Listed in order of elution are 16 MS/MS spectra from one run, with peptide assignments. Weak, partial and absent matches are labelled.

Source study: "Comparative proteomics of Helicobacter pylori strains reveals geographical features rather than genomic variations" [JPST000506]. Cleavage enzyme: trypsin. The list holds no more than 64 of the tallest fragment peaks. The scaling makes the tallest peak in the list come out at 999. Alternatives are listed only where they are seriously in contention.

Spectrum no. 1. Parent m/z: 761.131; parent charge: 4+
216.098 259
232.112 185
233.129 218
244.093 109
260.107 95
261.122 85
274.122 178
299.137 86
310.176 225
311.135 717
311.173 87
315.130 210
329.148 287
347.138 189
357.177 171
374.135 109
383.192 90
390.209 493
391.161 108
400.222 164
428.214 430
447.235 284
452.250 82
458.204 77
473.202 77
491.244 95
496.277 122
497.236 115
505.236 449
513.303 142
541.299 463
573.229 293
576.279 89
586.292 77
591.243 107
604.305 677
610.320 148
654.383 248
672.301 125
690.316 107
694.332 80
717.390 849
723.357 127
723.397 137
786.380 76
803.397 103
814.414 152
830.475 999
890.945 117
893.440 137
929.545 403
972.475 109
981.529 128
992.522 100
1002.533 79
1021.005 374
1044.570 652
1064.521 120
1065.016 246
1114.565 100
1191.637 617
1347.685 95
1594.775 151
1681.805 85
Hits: {"IGADAILC(+57.02)VSPYYNRPTQQGLFEHYK as its M+1 isotope": "confident"}
Interpreted peaks:
internal-GAD: 244.093
y2: 310.176
internal-GADA: 315.130
internal-C(+57.02)VS: 347.138
b4: 357.177
a5: 400.222
b5: 428.214
y3: 447.235
a6: 513.303
b6: 541.299
y4: 576.279
b7: 654.383
internal-PYYNR: 694.332
b8: 814.414
y14++: 890.945
y15++: 972.475
y16++: 1021.005
y17++: 1064.521
y17++ isotope: 1065.016

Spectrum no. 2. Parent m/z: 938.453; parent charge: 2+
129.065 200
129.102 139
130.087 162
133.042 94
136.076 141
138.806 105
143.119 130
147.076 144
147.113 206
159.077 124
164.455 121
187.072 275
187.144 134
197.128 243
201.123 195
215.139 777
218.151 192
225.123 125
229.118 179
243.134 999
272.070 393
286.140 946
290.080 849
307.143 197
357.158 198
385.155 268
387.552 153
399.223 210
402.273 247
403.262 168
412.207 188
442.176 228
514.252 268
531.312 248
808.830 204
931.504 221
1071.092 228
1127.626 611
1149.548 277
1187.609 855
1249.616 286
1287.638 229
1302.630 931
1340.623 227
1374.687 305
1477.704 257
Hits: {"EC(+57.02)LGIDPSNNMLELAAK as its M+1 isotope": "fairly confident"}
Interpreted peaks:
y1-H2O: 129.102
y1-NH3: 130.087
imm(C(cam)): 133.042
y1: 147.113
y2-NH3: 201.123
y2: 218.151
b2-H2O: 272.070
internal-GID: 286.140
b2: 290.080
b3-H2O: 385.155
internal-LGID: 399.223
y4: 402.273
b4-H2O: 442.176
y5: 531.312
y11: 1187.609
y12: 1302.630

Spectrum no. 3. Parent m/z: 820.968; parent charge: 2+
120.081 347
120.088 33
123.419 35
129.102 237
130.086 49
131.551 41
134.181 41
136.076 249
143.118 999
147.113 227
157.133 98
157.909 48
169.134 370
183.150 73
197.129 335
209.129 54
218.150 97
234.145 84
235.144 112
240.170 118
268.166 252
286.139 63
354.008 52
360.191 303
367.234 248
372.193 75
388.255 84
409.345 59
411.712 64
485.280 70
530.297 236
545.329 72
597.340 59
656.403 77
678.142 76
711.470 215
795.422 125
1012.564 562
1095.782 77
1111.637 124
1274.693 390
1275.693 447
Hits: {"(+57.02)-LPVYVGDEPLLAVAK": "leaning"}
Interpreted peaks:
y1-H2O: 129.102
y1-NH3: 130.086
imm(Y): 136.076
a1: 143.118
y1: 147.113
internal-PV-CO: 169.134
internal-PV: 197.129
y2: 218.150
a2: 240.170
b2: 268.166
internal-PVY: 360.191
b3: 367.234
y4: 388.255
b4: 530.297
y7: 711.470
y10: 1012.564
y11: 1111.637
y12: 1274.693
y12 isotope: 1275.693

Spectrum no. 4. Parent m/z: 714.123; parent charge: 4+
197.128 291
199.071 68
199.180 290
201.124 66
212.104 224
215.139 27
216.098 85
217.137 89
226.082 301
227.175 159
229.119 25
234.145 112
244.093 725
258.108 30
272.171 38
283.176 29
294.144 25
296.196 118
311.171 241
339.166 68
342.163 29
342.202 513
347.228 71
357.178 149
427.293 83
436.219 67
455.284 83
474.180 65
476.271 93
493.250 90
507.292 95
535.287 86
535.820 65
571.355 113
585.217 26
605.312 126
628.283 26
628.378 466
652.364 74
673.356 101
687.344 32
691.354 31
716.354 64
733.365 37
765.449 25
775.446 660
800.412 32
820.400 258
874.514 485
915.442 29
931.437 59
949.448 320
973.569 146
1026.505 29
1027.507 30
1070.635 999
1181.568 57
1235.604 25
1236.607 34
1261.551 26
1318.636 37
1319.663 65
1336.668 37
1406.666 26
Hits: {"LLDLPNVYATPHIGANTLESQEEISK as its M+1 isotope": "leaning", "LLDLPNVYATPHIGAN(+0.98)TLESQEEISK": "doubtful"}
Interpreted peaks under the best match:
a2: 199.180
b2: 227.175
y2: 234.145
internal-PNV: 311.171
b3: 342.202
y3: 347.228
a4: 427.293
b4: 455.284
internal-ESQE: 474.180
y4: 476.271
y5: 605.312
y6-NH3: 716.354
y6: 733.365
b7: 765.449
y7: 820.400
y8-H2O: 931.437
y8: 949.448

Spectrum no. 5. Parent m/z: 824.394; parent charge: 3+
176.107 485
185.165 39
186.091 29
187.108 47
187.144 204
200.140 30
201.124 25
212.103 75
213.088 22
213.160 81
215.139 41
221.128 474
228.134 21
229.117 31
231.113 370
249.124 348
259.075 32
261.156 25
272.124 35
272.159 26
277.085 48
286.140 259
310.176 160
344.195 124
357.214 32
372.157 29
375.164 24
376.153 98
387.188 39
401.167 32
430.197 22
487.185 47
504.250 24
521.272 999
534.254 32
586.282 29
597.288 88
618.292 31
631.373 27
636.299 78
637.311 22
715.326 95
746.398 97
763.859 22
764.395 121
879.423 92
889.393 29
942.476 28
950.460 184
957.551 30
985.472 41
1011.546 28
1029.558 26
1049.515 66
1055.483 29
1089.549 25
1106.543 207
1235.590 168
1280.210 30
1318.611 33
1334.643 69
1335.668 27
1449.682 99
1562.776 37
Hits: {"FTLGDM(+15.99)EVLDVEGVADKDPNYK": "tentative", "FTLGDVEM(+15.99)LDVEGVADKDPNYK": "tentative"}
Interpreted peaks under the best match:
internal-VL-CO: 185.165
internal-TL-CO: 187.144
internal-EV-CO: 201.124
internal-PN: 212.103
internal-DP: 213.088
internal-VL: 213.160
internal-TL: 215.139
a2: 221.128
internal-GVA: 228.134
internal-EV: 229.117
b2-H2O: 231.113
b2: 249.124
internal-M(+15.99)E-H2O: 259.075
internal-TLG: 272.159
internal-M(+15.99)E: 277.085
internal-LGD: 286.140
y2: 310.176
b3-H2O: 344.195
internal-PNY: 375.164
internal-M(+15.99)EV: 376.153
internal-TLGD: 387.188
internal-DVEG: 401.167
y4-NH3: 504.250
y4: 521.272
b5: 534.254
y11++: 618.292
y5: 636.299
y6: 764.395
y7: 879.423
y8: 950.460
y9: 1049.515
y19++: 1055.483
y10: 1106.543
y11: 1235.590
y12: 1334.643
y13: 1449.682
y14: 1562.776

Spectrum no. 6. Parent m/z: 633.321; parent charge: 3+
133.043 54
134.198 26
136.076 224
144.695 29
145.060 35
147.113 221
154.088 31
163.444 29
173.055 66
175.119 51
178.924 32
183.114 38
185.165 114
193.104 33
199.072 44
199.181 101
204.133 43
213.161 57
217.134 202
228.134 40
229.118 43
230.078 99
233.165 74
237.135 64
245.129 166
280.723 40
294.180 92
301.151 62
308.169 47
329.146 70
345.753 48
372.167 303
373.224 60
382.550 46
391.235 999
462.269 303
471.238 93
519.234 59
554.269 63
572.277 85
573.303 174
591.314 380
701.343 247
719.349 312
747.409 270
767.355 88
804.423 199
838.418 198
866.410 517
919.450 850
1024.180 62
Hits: {"YAHVTFFIN(+0.98)GGVEAPFK": "fairly confident"}
Interpreted peaks:
imm(Y): 136.076
internal-N(+0.98)G-CO: 145.060
y1: 147.113
internal-N(+0.98)G: 173.055
internal-PF-CO: 217.134
internal-IN(+0.98): 229.118
internal-N(+0.98)GG: 230.078
internal-HV: 237.135
internal-PF: 245.129
y2: 294.180
internal-AHV: 308.169
internal-N(+0.98)GGV: 329.146
b3: 372.167
y3-H2O: 373.224
y3: 391.235
y4: 462.269
b4: 471.238
b5-H2O: 554.269
b5: 572.277
y5-H2O: 573.303
y5: 591.314
b6-H2O: 701.343
b6: 719.349
y7: 747.409
y8: 804.423
a7: 838.418
b7: 866.410
y9: 919.450

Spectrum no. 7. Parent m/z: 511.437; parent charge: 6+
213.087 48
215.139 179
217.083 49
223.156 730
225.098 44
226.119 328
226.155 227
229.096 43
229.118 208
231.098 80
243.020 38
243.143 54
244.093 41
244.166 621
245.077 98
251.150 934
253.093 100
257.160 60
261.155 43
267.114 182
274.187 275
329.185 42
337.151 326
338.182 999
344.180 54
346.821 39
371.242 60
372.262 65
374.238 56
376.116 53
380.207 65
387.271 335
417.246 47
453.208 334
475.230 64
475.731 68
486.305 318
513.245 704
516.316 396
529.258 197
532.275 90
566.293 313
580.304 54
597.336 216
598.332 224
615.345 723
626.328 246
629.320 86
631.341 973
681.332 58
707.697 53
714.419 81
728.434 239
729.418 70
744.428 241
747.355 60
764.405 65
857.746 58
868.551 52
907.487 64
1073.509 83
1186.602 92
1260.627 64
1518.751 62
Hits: {"HIFDLHADIQHSILHDLNNTLENKPK as its M+1 isotope": "fairly confident"}
Interpreted peaks:
a2: 223.156
y2-H2O: 226.155
y2: 244.166
b2: 251.150
internal-NTL: 329.185
internal-HSI: 338.182
internal-TLE: 344.180
y3: 372.262
b3-H2O: 380.207
b8++: 475.230
b8++ isotope: 475.731
y4: 486.305
b4: 513.245
y5-H2O: 597.336
a5: 598.332
y5: 615.345
b5: 626.328
y6: 728.434

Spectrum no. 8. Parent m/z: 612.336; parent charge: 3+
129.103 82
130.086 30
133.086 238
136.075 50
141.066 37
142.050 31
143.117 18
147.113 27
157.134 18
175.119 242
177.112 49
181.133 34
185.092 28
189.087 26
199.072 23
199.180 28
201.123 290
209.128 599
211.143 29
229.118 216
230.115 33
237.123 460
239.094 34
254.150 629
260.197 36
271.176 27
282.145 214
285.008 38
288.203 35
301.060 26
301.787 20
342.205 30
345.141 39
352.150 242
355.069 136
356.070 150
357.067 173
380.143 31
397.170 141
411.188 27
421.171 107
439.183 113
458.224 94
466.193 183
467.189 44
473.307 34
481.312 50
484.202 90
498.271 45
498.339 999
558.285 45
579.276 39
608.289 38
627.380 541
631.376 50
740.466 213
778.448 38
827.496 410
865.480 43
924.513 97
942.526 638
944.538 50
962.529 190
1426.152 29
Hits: {"DLIDTQIAPSFSAGGVIK as its M+3 isotope": "fairly confident"}
Interpreted peaks:
y1-H2O: 129.103
y1-NH3: 130.086
y1: 147.113
a2: 201.123
b2: 229.118
y2: 260.197
b3: 342.205
y5: 473.307
b5: 558.285
y7: 631.376
y8: 778.448
y9: 865.480
y10: 962.529

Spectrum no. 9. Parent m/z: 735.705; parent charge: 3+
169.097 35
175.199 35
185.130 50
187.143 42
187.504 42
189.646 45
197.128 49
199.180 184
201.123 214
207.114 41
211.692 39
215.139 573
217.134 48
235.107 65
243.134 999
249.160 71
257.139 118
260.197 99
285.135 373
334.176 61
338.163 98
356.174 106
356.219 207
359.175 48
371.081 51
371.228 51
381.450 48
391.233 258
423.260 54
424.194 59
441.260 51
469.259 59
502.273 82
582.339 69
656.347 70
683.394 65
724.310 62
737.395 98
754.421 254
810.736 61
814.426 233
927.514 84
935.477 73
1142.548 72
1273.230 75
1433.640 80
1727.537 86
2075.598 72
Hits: {"HFAIITAYNDMLSAHQPFK as its M+1 isotope": "confident"}
Interpreted peaks:
a2: 257.139
b2: 285.135
b3-H2O: 338.163
b3: 356.174
y3: 391.233
internal-SAHQ: 424.194
a4: 441.260
b4: 469.259
y4-NH3: 502.273
b5: 582.339
y5: 656.347
b6: 683.394
b7: 754.421
y7: 814.426
y8: 927.514
y12-NH3: 1433.640

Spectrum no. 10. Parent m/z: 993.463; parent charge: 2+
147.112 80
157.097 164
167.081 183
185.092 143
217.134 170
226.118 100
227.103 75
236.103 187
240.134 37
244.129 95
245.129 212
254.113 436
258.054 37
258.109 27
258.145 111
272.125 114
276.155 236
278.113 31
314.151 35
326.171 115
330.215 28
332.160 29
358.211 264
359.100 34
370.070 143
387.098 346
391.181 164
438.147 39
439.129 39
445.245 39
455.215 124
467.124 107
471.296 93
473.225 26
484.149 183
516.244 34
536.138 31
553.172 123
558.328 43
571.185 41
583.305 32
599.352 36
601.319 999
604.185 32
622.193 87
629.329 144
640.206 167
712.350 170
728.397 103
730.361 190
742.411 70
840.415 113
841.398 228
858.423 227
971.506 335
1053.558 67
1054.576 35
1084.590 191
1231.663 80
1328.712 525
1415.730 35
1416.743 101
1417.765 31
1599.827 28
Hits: {"C(+57.02)N(-17.03)EPSSPFLIQEPLDEK": "leaning"}
Interpreted peaks:
y1: 147.112
internal-PS-CO: 157.097
internal-PS-H2O: 167.081
internal-PS: 185.092
internal-PF-CO: 217.134
internal-EP: 227.103
internal-PF: 245.129
internal-PSS-H2O: 254.113
b2: 258.054
internal-QE: 258.109
y2-H2O: 258.145
internal-PSS: 272.125
y2: 276.155
internal-SPF-H2O: 314.151
internal-PLD: 326.171
internal-SPF: 332.160
internal-PFL: 358.211
a3: 359.100
b3-NH3: 370.070
b3: 387.098
y3: 391.181
internal-SPFL: 445.245
internal-EPLD: 455.215
b4-NH3: 467.124
internal-PFLI: 471.296
b4: 484.149
internal-PSSPF: 516.244
b5-H2O: 553.172
b5: 571.185
y5-H2O: 583.305
internal-PFLIQ: 599.352
y5: 601.319
internal-PSSPFL: 629.329
b6-H2O: 640.206
y6-H2O: 712.350
internal-PFLIQE: 728.397
y6: 730.361
y7-H2O: 840.415
y7-NH3: 841.398
y7: 858.423
y8: 971.506
y9: 1084.590
y10: 1231.663
y11: 1328.712
y12: 1415.730
y14: 1599.827

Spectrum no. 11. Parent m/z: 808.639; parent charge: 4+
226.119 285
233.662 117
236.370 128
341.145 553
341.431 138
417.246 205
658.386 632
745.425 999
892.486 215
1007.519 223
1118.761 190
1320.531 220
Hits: {"EEN(+0.98)GVKC(+57.02)EPFEHLVIDTPQDFSGAIIER as its M+1 isotope": "tentative"}
Interpreted peaks:
internal-PQ: 226.119
internal-PQD: 341.145
y3: 417.246
y6: 658.386
y7: 745.425
y8: 892.486
y9: 1007.519
b11: 1320.531

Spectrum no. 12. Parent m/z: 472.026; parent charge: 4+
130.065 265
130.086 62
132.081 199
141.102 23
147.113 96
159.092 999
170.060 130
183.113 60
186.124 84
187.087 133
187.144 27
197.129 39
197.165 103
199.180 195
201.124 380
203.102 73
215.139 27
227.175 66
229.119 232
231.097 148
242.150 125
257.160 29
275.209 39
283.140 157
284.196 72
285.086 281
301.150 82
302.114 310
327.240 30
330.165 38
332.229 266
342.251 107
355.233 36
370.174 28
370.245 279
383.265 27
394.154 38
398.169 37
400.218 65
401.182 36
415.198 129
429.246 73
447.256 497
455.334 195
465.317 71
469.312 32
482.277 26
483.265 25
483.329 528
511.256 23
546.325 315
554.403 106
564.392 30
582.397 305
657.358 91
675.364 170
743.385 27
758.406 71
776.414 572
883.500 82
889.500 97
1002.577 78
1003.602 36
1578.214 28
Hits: {"KAGILVWDLITEVN(+0.98)GKK": "confident"}
Interpreted peaks:
y1-NH3: 130.086
y1: 147.113
imm(W): 159.092
b2-NH3: 183.113
internal-GK: 186.124
internal-IT-CO: 187.144
internal-IT-H2O: 197.129
internal-IL-CO: 199.180
internal-DL-CO: 201.124
internal-TE-CO: 203.102
internal-IT: 215.139
internal-IL: 227.175
internal-DL: 229.119
internal-TE: 231.097
internal-AGI: 242.150
b3: 257.160
y2: 275.209
internal-GIL: 284.196
internal-N(+0.98)GK: 301.150
internal-WD: 302.114
internal-TEV: 330.165
y3: 332.229
a4: 342.251
internal-AGIL: 355.233
b4: 370.245
internal-GILV: 383.265
internal-VN(+0.98)GK: 400.218
internal-VWD: 401.182
internal-WDL: 415.198
y4-H2O: 429.246
y4: 447.256
a5: 455.334
b5-H2O: 465.317
b5: 483.329
y5: 546.325
a6: 554.403
b6-H2O: 564.392
b6: 582.397
y6-H2O: 657.358
y6: 675.364
y7-H2O: 758.406
y7: 776.414
b8: 883.500
y8: 889.500
y9: 1002.577

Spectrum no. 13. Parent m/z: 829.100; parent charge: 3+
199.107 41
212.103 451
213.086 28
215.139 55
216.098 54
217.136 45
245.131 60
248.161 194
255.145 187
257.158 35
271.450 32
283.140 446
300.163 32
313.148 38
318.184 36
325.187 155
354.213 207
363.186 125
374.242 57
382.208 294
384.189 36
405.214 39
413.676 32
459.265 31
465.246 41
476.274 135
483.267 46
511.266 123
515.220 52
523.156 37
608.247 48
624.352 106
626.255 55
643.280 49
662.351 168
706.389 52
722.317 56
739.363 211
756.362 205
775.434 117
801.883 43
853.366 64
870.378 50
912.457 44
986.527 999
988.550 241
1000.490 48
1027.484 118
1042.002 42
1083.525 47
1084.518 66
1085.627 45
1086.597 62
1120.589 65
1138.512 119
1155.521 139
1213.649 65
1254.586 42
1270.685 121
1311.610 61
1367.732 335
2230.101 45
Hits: {"TNNNAQIMLTP(+15.99)GGAVPNIWIDTK as its M+1 isotope": "tentative", "TNNNAQIM(+15.99)LTPGGAVPNIWIDTK as its M+1 isotope": "doubtful"}
Interpreted peaks under the best match:
b2: 216.098
y2: 248.161
internal-PNI: 325.187
y3: 363.186
internal-AVPN: 382.208
internal-IMLT: 459.265
y4: 476.274
internal-PNIW: 511.266
b5: 515.220
internal-PNIWI: 624.352
b6-NH3: 626.255
b6: 643.280
y5: 662.351
b7: 756.362
y6: 775.434
b8-NH3: 870.378
y8: 986.527
b9: 1000.490
b10-H2O: 1083.525
b10-NH3: 1084.518
y11: 1213.649
b12-NH3: 1254.586
y12: 1270.685
b13-NH3: 1311.610

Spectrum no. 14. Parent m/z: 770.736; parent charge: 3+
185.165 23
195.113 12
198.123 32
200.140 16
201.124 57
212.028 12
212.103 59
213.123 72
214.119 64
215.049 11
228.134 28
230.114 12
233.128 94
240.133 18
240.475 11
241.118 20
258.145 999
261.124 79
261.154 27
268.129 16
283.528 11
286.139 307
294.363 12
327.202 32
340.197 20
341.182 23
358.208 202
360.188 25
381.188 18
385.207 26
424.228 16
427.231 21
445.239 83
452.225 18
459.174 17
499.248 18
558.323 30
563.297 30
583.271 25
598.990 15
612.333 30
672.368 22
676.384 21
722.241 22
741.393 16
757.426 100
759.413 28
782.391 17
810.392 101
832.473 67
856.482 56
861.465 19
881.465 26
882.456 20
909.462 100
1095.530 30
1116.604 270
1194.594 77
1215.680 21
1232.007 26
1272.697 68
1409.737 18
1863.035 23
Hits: {"(+57.02)-DIVNIMASHGVPYVAQLSPNK": "leaning"}
Interpreted peaks:
internal-NI-CO: 200.140
internal-LS: 201.124
internal-PN: 212.103
y4-H2O++: 214.119
internal-NI: 228.134
internal-PY-CO: 233.128
a2: 258.145
internal-PY: 261.124
y2: 261.154
b2-H2O: 268.129
b2: 286.139
internal-IVN: 327.202
y3-H2O: 340.197
y3-NH3: 341.182
y3: 358.208
internal-VPY: 360.188
internal-SHGV: 381.188
b3: 385.207
y4-H2O: 427.231
y4: 445.239
b4: 499.248
y5: 558.323
b5: 612.333
internal-PYVAQL: 672.368
y7: 757.426
y8: 856.482
b10: 1095.530
y10: 1116.604
b11: 1194.594
y11: 1215.680
y12: 1272.697
y13: 1409.737

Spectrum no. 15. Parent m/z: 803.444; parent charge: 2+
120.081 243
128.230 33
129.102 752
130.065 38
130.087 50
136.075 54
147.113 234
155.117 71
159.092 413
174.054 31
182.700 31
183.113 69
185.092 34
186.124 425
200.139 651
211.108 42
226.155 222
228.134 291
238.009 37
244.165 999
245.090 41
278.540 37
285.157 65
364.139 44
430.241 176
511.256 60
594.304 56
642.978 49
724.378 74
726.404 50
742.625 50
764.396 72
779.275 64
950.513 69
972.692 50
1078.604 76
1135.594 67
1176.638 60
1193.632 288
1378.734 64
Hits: {"NLGKS(+27.99)GAILFFWPK": "fairly confident"}
Interpreted peaks:
imm(F): 120.081
y1-H2O: 129.102
y1-NH3: 130.087
y1: 147.113
imm(W): 159.092
internal-GK: 186.124
a2: 200.139
b2-NH3: 211.108
y2-H2O: 226.155
b2: 228.134
y2: 244.165
b3: 285.157
y3: 430.241
b5-NH3: 511.256
internal-LFFW: 594.304
y5: 724.378
y9: 1078.604
b11: 1176.638
y10: 1193.632
y12: 1378.734

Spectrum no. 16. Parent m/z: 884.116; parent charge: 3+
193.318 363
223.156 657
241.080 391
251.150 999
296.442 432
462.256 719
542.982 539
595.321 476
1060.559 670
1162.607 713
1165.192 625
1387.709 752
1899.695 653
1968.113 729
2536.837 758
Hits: {"HIQEN(+0.98)GKEPDLEVVAEEVGLSLDK as its M+1 isotope": "tentative"}
Interpreted peaks:
a2: 223.156
b2: 251.150
y4: 462.256
y10: 1060.559
y13: 1387.709